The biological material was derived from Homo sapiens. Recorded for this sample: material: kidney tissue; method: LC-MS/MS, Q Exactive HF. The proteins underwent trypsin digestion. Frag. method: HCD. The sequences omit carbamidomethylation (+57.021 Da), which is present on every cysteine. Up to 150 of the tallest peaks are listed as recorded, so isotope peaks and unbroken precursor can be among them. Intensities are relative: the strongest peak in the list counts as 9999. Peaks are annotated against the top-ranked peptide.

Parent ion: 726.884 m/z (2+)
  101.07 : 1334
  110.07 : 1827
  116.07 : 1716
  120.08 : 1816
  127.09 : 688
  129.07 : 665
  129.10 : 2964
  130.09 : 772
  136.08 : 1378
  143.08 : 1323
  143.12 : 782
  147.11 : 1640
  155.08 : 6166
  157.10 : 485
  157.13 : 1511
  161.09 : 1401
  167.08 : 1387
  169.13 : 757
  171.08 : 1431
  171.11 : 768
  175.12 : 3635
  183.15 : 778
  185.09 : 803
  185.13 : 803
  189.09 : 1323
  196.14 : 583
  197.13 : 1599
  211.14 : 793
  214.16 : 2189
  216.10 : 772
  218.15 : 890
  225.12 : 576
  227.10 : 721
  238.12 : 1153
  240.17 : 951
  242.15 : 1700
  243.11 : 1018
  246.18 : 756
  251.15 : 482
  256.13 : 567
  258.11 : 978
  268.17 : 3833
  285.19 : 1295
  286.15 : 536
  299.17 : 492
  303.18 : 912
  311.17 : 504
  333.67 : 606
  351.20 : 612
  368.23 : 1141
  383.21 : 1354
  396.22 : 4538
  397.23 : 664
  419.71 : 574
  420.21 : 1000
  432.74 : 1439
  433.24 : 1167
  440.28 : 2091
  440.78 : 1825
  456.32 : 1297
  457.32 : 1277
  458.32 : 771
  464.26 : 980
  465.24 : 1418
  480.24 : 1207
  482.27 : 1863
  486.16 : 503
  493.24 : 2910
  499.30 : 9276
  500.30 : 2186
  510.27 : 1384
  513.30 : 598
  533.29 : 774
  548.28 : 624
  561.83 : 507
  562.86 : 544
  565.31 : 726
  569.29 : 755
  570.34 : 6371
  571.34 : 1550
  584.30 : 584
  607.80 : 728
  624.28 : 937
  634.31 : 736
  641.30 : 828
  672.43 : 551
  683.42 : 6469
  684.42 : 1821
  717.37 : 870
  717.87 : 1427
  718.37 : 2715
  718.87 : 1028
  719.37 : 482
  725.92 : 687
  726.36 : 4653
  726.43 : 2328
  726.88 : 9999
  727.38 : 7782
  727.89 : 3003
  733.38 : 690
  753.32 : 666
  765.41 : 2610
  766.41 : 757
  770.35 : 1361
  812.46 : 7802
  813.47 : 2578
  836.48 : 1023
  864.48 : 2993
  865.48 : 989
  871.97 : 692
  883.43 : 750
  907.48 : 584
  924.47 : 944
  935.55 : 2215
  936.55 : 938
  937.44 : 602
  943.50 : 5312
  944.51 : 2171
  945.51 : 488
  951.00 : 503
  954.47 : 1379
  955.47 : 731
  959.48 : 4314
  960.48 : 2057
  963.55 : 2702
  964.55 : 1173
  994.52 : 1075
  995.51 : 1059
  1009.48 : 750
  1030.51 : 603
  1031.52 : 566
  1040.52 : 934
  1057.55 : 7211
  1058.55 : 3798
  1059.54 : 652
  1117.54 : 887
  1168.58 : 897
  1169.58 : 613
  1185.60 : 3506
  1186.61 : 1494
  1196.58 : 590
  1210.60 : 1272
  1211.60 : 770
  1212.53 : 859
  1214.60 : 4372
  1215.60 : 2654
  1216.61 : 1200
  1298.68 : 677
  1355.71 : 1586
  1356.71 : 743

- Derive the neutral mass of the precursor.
  Taking the proton mass 1.00728 off the m/z and then multiplying by 2 gives 1451.753 Da.

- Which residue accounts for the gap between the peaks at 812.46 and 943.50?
  A difference of 131.04 is observed; it matches methionine (M), residue mass 131.04.

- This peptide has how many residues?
  13 residues.

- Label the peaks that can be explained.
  {"101.07": "imm(Q)", "127.09": "a2", "143.12": "int. GL-28", "155.08": "b2", "157.13": "int. LA-28", "169.13": "int. PV-28", "171.11": "int. GL", "175.12": "y1", "185.13": "int. LA", "197.13": "int. PV", "214.16": "int. LQ-28", "240.17": "a3", "242.15": "int. LQ", "243.11": "int. QN", "268.17": "b3", "286.15": "y2-17", "299.17": "int. GLQ", "303.18": "y2", "368.23": "a4", "396.22": "b4", "397.23": "b4 M+1", "482.27": "y4-17", "493.24": "b5-17", "499.30": "y4", "500.30": "y4 M+1", "510.27": "b5", "570.34": "y5", "571.34": "y5 M+1", "584.30": "y10-18(2+)", "624.28": "b6-17", "641.30": "b6", "683.42": "y6", "684.42": "y6 M+1", "717.87": "prec-18(2+)", "718.37": "prec-17(2+)", "718.87": "prec-17(2+) M+1", "719.37": "prec-17(2+) M+2", "726.88": "prec(2+)", "727.38": "prec(2+) M+1", "727.89": "prec(2+) M+2", "753.32": "b7-17", "770.35": "b7", "812.46": "y7", "813.47": "y7 M+1", "883.43": "b8", "937.44": "b9-17", "943.50": "y8", "944.51": "y8 M+1", "945.51": "y8 M+2", "954.47": "b9", "955.47": "b9 M+1", "1040.52": "y9-17", "1057.55": "y9", "1058.55": "y9 M+1", "1168.58": "y10-17", "1169.58": "y10-17 M+1", "1185.60": "y10", "1186.61": "y10 M+1", "1298.68": "y11", "1355.71": "y12"}

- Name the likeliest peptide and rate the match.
    PGLQNMELAPVQR [99%]